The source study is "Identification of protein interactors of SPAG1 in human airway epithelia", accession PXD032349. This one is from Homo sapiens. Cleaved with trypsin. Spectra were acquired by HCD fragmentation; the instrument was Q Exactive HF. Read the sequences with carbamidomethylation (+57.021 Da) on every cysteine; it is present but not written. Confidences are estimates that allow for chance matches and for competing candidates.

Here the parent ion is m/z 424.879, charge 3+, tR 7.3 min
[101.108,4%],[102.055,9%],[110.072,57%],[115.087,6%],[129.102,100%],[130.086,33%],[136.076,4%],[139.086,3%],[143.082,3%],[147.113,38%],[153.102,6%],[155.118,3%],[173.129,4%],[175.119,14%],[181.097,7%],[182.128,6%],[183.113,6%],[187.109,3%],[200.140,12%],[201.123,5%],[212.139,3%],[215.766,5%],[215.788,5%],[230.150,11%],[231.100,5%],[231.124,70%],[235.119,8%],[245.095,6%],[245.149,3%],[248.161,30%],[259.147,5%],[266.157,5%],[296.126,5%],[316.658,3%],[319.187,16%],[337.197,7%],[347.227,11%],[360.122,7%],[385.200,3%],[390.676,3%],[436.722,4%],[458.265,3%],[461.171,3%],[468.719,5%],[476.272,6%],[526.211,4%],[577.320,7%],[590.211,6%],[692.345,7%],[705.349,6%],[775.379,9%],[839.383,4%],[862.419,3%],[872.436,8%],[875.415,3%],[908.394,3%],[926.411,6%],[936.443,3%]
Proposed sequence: AKHPM[+15.9949]DTEVTK
Confidence: 99%
Modified residues: oxidation on M5; Chemical formula: C53H89N15O19S; Source protein: AP-2 complex subunit alpha-2 (AP2A2, O94973); Residues the ladder does not order: A1-K2
Peak assignments: 101.108 is imm. K; 102.055 is imm. E; 110.072 is imm. H; 129.102 is y1-H2O; 130.086 is y1-NH3; 147.113 is y1; 173.129 is VT-CO internal; 182.128 is b2-H2O; 183.113 is b2-NH3; 200.140 is b2; 201.123 is VT internal; 230.150 is y2-H2O; 231.100 is TE internal; 235.119 is HP internal; 245.095 is PM[+15.9949] internal; 248.161 is y2; 319.187 is b3-H2O; 337.197 is b3; 347.227 is y3; 360.122 is PM[+15.9949]D internal; 390.676 is b7-NH3 2+; 436.722 is y8-CH4SO 2+; 458.265 is y4-H2O; 461.171 is PM[+15.9949]DT internal; 468.719 is y8 2+; 476.272 is y4; 577.320 is y5; 590.211 is PM[+15.9949]DTE internal; 692.345 is y6; 775.379 is y7-CH4SO; 839.383 is y7; 872.436 is y8-CH4SO; 908.394 is b8-H2O; 926.411 is b8; 936.443 is y8